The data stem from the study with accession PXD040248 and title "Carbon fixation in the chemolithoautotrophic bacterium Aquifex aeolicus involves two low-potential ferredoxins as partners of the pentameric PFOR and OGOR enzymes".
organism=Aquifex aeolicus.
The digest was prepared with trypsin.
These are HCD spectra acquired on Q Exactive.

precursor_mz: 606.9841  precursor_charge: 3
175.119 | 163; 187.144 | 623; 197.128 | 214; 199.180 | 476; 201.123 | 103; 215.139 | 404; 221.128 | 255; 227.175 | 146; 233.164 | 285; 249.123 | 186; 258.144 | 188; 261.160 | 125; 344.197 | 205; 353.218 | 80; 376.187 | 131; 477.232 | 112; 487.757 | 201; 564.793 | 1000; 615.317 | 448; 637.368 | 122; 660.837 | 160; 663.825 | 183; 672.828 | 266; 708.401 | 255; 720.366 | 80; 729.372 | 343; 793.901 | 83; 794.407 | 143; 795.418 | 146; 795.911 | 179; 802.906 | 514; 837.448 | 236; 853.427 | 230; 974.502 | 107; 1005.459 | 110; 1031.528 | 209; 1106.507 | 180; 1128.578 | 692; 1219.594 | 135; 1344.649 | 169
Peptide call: ITFLDTPGHEAFTTLR (high, 99%)
PTMs: none; Calculated mass: 1817.9312 Da; Share of listed intensity explained: 81%; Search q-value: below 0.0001; From protein: Translation initiation factor IF-2 (infB, O67825); Protein positions: 358-373; Protein's organism: Aquifex aeolicus; Observed mass: 1817.930 Da; Stretches of unproven order: F12-L15
What each peak is: 175.12: y(1), 187.14: a(2), 197.13: b(2)-H2O, 215.14: b(2), 221.13: internal-TF-CO, 233.16: internal-FL-CO, 249.12: internal-TF, 261.16: internal-FL, 344.20: b(3)-H2O, 376.19: internal-FLD, 477.23: internal-TFLD, 487.76: y(8)(2+), 564.79: y(10)(2+), 615.32: y(11)(2+), 637.37: y(5), 663.83: y(12)-H2O(2+), 672.83: y(12)(2+), 708.40: y(6), 720.37: y(13)-H2O(2+), 729.37: y(13)(2+), 793.90: y(14)-H2O(2+), 794.41: y(14)-H2O(2+) M+1, 802.91: y(14)(2+), 837.45: y(7), 853.43: y(15)(2+), 974.50: y(8), 1031.53: y(9), 1128.58: y(10), 1344.65: y(12)